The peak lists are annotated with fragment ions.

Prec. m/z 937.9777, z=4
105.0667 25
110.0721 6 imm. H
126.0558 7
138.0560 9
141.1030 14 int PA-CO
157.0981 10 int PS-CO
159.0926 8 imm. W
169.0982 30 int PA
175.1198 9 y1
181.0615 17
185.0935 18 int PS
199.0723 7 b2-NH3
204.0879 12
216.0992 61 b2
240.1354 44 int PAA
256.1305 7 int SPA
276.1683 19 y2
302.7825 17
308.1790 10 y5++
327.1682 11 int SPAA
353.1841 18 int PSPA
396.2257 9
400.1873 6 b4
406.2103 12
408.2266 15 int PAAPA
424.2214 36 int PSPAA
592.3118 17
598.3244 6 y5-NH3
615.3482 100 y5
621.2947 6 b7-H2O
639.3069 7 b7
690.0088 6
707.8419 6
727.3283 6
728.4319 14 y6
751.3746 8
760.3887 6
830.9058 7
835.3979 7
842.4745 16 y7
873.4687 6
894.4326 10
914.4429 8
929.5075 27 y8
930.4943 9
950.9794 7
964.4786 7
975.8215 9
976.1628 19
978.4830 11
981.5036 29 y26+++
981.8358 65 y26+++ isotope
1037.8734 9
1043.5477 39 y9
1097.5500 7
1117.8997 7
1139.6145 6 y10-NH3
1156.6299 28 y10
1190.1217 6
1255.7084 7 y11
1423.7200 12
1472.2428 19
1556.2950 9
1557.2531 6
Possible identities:
  SQPSPAAPAPPTSTQDSVHLHNSWVLNSNIPLETR (probable, 90%)
PTMs: none
Elemental formula: C163H254N48O54
Monoisotopic mass: 3747.8605 Da
Precursor error: +5.6 ppm
Backbone bonds with an ion: 13 of 34
Observed mass: 3747.882 Da

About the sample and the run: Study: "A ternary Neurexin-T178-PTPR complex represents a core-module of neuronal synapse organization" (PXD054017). Species listed for the study: Mus musculus and Rattus norvegicus. The digestion used trypsin. Fragmentation | HCD.